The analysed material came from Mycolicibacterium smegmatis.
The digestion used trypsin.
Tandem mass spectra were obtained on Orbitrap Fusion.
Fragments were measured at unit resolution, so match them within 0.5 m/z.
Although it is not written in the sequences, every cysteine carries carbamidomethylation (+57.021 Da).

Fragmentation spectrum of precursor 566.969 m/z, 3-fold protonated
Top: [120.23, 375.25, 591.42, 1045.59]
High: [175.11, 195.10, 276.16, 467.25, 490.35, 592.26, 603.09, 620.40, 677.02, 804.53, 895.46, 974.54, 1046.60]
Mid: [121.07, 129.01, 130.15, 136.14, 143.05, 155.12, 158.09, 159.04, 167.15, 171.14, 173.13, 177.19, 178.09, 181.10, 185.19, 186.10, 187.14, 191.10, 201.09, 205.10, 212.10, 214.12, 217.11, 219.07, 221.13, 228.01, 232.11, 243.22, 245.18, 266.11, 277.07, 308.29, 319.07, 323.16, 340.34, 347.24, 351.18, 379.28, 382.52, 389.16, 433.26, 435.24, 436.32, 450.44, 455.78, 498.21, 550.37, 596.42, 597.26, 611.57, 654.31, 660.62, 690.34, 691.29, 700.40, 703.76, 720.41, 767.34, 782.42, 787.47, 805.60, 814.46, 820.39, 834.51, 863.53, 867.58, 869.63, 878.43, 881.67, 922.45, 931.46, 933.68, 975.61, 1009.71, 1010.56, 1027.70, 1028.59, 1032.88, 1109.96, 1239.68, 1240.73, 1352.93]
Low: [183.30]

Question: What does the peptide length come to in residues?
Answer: 17 residues.

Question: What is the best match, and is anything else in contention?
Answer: AGFALGHAGINVTDLSR (0.99)

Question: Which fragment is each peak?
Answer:
ion	m/z
imm F	120.23
b2+	129.01
y1-NH3+	158.09
y1+	175.11
y2-NH3+	245.18
b3+	276.16
b4+	347.24
y3+	375.25
y4+	490.35
y5+	591.42
y5+ iso1	592.26
b13-H2O++	596.42
y12++	620.40
y13++	677.02
y6+	690.34
y6+ iso1	691.29
b9+	782.42
y7-NH3+	787.47
y7+	804.53
y7+ iso1	805.60
y16++	814.46
b10+	895.46
y9+	974.54
y9+ iso1	975.61
y10-NH3+	1028.59
y10+	1045.59
y10+ iso1	1046.60
y12+	1239.68
y12+ iso1	1240.73
y13+	1352.93

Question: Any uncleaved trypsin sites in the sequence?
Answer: No missed sites.

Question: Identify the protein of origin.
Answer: Lactoylglutathione lyase (MSMEI_6561, I7GBJ6), residues 6 to 22 (shared; other genes: 1).

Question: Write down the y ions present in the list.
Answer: y1, y3, y4, y5, y6, y7, y9, y10, y12, y13 and y16.

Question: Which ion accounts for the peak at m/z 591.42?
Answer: m/z 591.42 is identified as y5+, representing the last 5 residues (TDLSR), charge 1+.